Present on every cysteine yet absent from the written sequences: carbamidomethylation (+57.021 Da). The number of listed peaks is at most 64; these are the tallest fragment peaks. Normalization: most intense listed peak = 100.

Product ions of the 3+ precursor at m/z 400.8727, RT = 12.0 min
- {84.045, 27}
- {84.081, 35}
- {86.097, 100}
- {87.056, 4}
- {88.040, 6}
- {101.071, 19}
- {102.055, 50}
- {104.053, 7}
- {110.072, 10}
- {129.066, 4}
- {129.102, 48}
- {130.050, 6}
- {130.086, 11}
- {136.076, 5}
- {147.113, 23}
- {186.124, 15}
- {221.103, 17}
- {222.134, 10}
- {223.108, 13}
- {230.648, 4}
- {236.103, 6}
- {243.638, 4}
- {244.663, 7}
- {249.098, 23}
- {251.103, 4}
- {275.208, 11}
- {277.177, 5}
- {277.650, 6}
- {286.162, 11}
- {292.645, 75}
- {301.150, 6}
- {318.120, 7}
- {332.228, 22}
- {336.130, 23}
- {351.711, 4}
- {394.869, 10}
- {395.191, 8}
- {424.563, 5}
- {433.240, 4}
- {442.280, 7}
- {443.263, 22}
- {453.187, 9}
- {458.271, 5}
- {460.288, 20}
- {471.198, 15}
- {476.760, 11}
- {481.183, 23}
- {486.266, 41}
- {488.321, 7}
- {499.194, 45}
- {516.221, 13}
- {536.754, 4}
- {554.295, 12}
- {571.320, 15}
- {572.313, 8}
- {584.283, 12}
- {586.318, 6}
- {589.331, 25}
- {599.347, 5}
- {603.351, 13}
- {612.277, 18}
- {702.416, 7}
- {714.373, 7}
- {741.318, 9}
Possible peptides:
1) [-17.0265]-QHSYIEQGKK (secure, 99%)
Molecular formula: C53H81N15O17 | Protein match: Transcriptional repressor CTCF (CTCF, P49711) | Order not shown by the fragments: Q1-H2
Explained peaks: 86.097 -> imm L/I, 102.055 -> imm E, 129.102 -> y1-H2O, 499.194 -> b4, 84.081 -> imm K-NH3, 84.045 -> a1, 589.331 -> y5, 481.183 -> b4-H2O, 147.113 -> y1, 249.098 -> b2, 336.130 -> b3, 443.263 -> y4-NH3, 332.228 -> y3, 460.288 -> y4, 101.071 -> imm Q, 612.277 -> b5, 221.103 -> a2, 471.198 -> a4, 186.124 -> internal GK, 571.320 -> y5-H2O, 223.108 -> internal SY-CO, 584.283 -> a5, 275.208 -> y2, 130.086 -> y1-NH3, 286.162 -> y5-H2O^2, 476.760 -> y8^2, 394.869 -> parent-H2O^3, 222.134 -> y4-NH3^2, 110.072 -> imm H, 741.318 -> b6, 395.191 -> parent-NH3^3, 318.120 -> b3-H2O, 442.280 -> y4-H2O, 702.416 -> y6, 136.076 -> imm Y, 251.103 -> internal SY, 433.240 -> y7^2, 230.648 -> y4^2, 351.711 -> y6^2

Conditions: The biological source of the sample is Homo sapiens. Conditions of this sample: strain: U2OS; treatment: hydroxyurea; time: 24 h; extract: His10-SUMO-2 conjugate purification (denaturing). Digestion protease: trypsin. Fragmentation was carried out by HCD.